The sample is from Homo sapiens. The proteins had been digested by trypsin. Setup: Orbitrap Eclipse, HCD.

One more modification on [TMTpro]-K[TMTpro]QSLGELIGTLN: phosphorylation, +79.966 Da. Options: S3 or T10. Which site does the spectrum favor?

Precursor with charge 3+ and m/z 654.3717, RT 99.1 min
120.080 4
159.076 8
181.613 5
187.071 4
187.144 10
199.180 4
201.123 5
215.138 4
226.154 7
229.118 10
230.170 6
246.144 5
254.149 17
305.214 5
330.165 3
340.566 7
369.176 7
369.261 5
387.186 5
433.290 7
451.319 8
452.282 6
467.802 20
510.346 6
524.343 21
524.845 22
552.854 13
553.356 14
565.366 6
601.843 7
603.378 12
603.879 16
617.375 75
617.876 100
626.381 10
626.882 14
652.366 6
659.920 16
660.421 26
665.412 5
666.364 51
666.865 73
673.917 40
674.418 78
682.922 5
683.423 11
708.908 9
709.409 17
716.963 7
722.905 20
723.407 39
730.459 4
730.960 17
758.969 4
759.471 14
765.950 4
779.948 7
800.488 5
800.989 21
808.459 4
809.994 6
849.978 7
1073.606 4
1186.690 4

Modification site S3, peptide [TMTpro]-K[TMTpro]QS[Phospho]LGELIGTLN. Modification at S3 explains b5++ at 601.843, b6++ at 666.364 and b7++ at 722.905; modification at T10 does not.

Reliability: confident, 99%
Assignments: 229.12 y2-NH3 | 246.14 y2 | 305.21 intact tag | 330.17 y3-NH3 | 369.26 b1++ | 387.19 y4-NH3 | 433.29 b2++ | 467.80 b3-H3PO4++ | 524.34 b4-H3PO4++ | 524.85 b4-H3PO4++ 13C | 552.85 b5-H3PO4++ | 553.36 b5-H3PO4++ 13C | 601.84 b5++ | 617.38 b6-H3PO4++ | 617.88 b6-H3PO4++ 13C | 666.36 b6++ | 666.87 b6++ 13C | 673.92 b7-H3PO4++ | 722.91 b7++ | 730.46 b8-H3PO4++ | 758.97 b9-H3PO4++